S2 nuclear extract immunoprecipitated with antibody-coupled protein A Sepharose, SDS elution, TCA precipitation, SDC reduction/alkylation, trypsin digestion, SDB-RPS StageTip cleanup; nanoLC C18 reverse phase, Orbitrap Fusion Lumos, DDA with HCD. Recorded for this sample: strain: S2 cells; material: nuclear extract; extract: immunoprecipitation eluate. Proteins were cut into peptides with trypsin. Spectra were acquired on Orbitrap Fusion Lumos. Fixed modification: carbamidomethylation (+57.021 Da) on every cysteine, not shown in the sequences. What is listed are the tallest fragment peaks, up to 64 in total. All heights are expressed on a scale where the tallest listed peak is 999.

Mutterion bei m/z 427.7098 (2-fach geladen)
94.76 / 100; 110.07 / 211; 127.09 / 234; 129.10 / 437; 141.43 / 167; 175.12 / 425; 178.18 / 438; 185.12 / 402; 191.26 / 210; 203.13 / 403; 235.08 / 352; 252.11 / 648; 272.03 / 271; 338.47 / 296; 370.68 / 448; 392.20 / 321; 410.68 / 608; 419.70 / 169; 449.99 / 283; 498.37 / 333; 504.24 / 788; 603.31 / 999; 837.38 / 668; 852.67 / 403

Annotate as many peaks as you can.
m/z 175.12: y1
m/z 504.24: y4
m/z 603.31: y5
m/z 370.68: y6++
m/z 252.11: b2
m/z 235.08: b2-NH3
m/z 110.07: Imm-H

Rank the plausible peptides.
1. NHVDVDR (0.98)

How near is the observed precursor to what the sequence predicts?
theoretical_mz=427.7094; error=+1.0 ppm.

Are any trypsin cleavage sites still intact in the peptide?
Missed sites: 0.

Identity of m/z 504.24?
The peak at m/z 504.24 belongs to y4, i.e. the last 4 residues (DVDR), charge 1+.

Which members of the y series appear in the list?
y1, y4, y5 and y6.